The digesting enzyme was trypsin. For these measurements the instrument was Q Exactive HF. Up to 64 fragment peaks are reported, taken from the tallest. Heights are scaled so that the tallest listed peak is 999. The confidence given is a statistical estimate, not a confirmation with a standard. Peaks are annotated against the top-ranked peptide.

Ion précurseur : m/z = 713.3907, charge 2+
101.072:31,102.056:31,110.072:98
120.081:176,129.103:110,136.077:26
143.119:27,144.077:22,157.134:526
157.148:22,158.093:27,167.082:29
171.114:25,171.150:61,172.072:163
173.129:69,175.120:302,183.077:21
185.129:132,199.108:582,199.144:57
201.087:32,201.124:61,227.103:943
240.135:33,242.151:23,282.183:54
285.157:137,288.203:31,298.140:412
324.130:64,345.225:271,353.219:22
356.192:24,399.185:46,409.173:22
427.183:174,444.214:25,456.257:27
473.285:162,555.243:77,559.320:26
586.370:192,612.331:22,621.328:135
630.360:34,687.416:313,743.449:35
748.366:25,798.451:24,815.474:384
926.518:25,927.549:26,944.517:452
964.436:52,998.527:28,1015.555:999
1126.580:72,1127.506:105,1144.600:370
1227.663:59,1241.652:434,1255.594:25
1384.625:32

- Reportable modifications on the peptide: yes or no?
  No reportable modification.

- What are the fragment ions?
  175.12 is y1 +R; 288.20 is y2 +I; 345.23 is y3 +G; 473.29 is y4 +Q; 586.37 is y5 +L; 687.42 is y6 +T; 815.47 is y7 +Q; 944.52 is y8 +E; 1015.56 is y9 +A; 1144.60 is y10 +E; 1241.65 is y11 +P; 621.33 is y11^2+; 185.13 is b2 +AL; 282.18 is b3 +P; 158.09 is y1-NH3; 456.26 is y4-NH3; 798.45 is y7-NH3; 998.53 is y9-NH3; 1126.58 is y10-H2O; 157.13 is a2; 143.12 is internal GI-CO; 171.11 is internal GI; 183.08 is internal EA-H2O; 199.11 is internal PE-CO; 201.09 is internal EA; 227.10 is internal PE; 242.15 is internal LQ; 298.14 is internal PEA; 427.18 is internal PEAE; 555.24 is internal PEAEQ; 101.07 is imm(Q); 102.06 is imm(E)

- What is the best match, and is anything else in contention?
  ALPEAEQTLQGIR 0.99

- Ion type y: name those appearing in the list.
  y1, y2, y3, y4, y5, y6, y7, y8, y9, y10 and y11.

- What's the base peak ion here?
  The peak at m/z 1015.555 belongs to y9, i.e. the last 9 residues (AEQTLQGIR), charge 1+.

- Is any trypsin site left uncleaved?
  None were missed.